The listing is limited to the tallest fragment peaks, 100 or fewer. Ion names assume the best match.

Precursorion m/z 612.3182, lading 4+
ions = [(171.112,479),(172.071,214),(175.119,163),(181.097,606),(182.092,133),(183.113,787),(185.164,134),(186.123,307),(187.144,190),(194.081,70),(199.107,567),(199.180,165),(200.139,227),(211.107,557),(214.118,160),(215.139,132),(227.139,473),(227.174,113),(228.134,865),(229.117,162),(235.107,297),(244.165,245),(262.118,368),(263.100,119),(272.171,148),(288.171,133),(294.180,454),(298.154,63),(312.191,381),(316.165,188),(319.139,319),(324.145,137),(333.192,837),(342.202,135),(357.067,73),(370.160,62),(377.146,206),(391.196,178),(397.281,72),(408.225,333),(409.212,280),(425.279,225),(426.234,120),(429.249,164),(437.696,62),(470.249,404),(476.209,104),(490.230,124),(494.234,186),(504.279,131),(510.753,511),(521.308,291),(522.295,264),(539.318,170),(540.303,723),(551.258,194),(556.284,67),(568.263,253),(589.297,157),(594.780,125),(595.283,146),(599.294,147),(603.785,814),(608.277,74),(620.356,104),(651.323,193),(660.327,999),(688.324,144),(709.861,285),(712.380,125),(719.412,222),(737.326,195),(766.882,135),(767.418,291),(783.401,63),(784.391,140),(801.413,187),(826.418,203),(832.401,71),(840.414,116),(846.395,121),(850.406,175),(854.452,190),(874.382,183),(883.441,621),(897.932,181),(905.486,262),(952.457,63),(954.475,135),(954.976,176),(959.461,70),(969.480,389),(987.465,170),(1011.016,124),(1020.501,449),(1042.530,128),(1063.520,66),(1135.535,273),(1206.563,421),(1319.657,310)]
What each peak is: 333.192: y2, 470.249: y3, 599.294: y4, 712.380: y5, 826.418: y6, 883.441: y7, 1020.501: y8, 510.753: y8++, 1135.535: y9, 568.263: y9++, 1206.563: y10, 603.785: y10++, 709.861: y12++, 766.882: y13++, 840.414: y14++, 897.932: y15++, 954.475: y16++, 1011.016: y17++, 228.134: b2, 426.234: b4, 539.318: b5, 316.165: y2-NH3, 594.780: y10-H2O++, 211.107: b2-NH3, 408.225: b4-H2O, 409.212: b4-NH3, 521.308: b5-H2O, 522.295: b5-NH3, 200.139: a2, 294.180: int PTI-H2O, 312.191: int PTI, 342.202: int ILD, 377.146: int DFN, 490.230: int LDFN, 494.234: int NLEH, 540.303: int PTILD, 595.283: y10-H2O++ iso1, 954.976: y16++ iso1
Top hit: LNPTILDFNIVADHGNLEHWK
Reliability: 98%
Could also be: none
Modifications: none
Molecular formula: C112H168N30O32
Matched intensity: 48%
Observed mass: 2445.244 Da

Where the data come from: The study covers Aedes aegypti and Dengue virus. Proteolysis was carried out with trypsin.